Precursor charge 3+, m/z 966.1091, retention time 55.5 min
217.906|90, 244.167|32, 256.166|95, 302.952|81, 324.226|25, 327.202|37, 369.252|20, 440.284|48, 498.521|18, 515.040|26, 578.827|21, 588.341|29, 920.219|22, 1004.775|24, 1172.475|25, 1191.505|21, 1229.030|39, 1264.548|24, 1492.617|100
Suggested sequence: LAALALASSEN[Deamidated]SSSTPEEC[Carbamidomethyl]EEMSEKPK - 75%
Observed mass: 2895.305 Da
Peak assignments: y2 (244.167), b3 (256.166), int. AALA (327.202), b4 (369.252), b5 (440.284), y5 (588.341), y21²⁺ (1172.475), y22²⁺ (1229.030), y23²⁺ (1264.548), y12 (1492.617)

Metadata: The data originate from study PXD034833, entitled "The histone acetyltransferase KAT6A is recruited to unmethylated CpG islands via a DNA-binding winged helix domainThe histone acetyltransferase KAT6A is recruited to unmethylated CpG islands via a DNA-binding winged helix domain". Origin (species): Homo sapiens. The proteins had been digested by trypsin. The measurements used Q Exactive HF as the mass spectrometer and HCD for fragmentation.